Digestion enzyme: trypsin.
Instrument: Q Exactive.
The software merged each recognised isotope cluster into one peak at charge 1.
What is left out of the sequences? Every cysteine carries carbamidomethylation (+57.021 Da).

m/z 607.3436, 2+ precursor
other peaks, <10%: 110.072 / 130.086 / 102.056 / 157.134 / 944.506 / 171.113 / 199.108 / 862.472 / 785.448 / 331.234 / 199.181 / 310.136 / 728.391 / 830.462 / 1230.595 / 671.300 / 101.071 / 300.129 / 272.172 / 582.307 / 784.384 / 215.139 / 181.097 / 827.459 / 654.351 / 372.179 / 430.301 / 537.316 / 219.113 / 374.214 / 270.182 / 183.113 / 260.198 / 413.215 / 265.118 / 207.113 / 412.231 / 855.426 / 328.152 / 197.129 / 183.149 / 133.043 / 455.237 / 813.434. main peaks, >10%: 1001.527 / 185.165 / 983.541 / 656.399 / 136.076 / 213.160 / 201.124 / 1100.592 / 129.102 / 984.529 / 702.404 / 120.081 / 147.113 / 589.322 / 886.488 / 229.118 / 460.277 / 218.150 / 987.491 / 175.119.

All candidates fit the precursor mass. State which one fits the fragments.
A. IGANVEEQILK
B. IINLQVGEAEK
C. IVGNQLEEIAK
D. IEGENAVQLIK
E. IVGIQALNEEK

Candidate C.

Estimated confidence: confident
Fragment ions:
- 101.071: imm(Q)
- 102.056: imm(E)
- 129.102: y1-H2O
- 130.086: y1-NH3
- 147.113: y1
- 185.165: a2
- 201.124: y2-NH3
- 213.160: b2
- 218.150: y2
- 270.182: b3
- 300.129: int(GNQ)
- 331.234: y3
- 372.179: int(LEE)
- 413.215: int(GNQL)
- 460.277: y4
- 589.322: y5
- 702.404: y6
- 813.434: y7-NH3
- 830.462: y7
- 944.506: y8
- 1001.527: y9
- 1100.592: y10